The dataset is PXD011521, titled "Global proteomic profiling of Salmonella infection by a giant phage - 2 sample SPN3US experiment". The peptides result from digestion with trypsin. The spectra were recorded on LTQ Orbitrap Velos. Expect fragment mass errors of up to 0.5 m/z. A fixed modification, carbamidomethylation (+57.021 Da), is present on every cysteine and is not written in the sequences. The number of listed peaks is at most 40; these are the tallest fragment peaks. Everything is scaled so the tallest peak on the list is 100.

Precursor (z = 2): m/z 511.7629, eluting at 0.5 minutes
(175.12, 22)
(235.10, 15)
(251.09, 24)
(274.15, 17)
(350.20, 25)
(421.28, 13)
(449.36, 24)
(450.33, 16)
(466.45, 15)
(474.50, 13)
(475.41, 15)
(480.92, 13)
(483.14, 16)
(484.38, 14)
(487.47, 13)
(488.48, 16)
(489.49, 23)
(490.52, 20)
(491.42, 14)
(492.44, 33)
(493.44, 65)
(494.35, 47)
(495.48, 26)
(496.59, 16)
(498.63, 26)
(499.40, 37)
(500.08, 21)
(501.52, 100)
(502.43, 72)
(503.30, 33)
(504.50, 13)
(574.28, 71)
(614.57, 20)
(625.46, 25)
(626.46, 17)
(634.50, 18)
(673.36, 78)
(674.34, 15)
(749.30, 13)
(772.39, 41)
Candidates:
- YSVVANDVR (confidence 0.99)
Elemental formula: C44H71N13O15
Monoisotopic mass: 1021.5193 Da
Matched intensity: 31%
Bond coverage: 5 of 8
Neutral mass: 1021.511 Da
Order not shown by the fragments: Y1-S2, A5-D7
Fragment annotation: y1 175.12, b2 251.09, y2 274.15, b3 350.20, a4 or y8-H2O++ 421.28, b4 449.36, y5 574.28, y6 673.36, y6 isotope 674.34, b7 749.30, y7 772.39